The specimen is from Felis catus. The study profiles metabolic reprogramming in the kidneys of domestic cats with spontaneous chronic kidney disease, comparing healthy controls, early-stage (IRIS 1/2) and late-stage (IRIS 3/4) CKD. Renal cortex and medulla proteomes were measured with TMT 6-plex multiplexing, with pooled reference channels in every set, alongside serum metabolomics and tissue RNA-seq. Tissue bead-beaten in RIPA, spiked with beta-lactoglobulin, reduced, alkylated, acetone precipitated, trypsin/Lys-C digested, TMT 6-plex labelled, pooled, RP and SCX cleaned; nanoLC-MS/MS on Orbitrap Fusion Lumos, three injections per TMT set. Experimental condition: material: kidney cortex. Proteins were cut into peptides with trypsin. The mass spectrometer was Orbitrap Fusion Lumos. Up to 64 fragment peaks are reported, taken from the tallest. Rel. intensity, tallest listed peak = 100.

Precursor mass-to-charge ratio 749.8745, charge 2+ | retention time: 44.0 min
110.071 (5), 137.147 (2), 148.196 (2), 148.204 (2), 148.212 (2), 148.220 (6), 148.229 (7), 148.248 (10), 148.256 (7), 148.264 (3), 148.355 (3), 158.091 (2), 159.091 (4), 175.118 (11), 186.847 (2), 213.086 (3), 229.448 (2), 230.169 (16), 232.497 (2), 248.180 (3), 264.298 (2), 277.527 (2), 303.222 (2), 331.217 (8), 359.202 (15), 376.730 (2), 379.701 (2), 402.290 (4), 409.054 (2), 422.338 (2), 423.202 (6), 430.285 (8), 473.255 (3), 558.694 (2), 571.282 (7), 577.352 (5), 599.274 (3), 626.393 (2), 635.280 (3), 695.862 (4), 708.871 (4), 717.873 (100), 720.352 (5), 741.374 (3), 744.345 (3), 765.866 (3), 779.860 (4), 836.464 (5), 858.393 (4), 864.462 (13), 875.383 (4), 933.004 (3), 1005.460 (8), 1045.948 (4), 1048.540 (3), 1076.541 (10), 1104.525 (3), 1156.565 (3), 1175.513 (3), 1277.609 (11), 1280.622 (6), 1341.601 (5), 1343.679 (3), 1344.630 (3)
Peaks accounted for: 717.873 prec-64^2, 230.169 intact tag, 359.202 y3-64, 864.462 b6, 175.118 y1, 1076.541 b8, 1005.460 y9-64, 331.217 b1, 430.285 b2, 571.282 y5-64, 423.202 y3, 836.464 a6, 577.352 b3, 402.290 a2, 858.393 y8-64, 1104.525 y10-64, 635.280 y5, 303.222 a1, 158.091 y1-17
Candidates:
- [TMT6plex]-TVFGTEPDM[Oxidation]TR: 0.99
Modified residues: a TMT 6/10/11-plex tag on the N-terminus and oxidation on M9
Elemental formula: C61[13C]4H104N15[15N]O22S
Monoisotopic mass: 1497.7336 Da
Error: +0.5 ppm
Share of listed intensity explained: 58%
Bond coverage: 6 of 10
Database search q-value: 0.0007
Source protein: Peptidase M20 dimerisation domain-containing protein (CNDP1, A0ABI7X553)
Protein positions: 447-457
Organism: Felis catus
Residues whose order the peaks leave open: G4-E6, P7-D8, M9-T10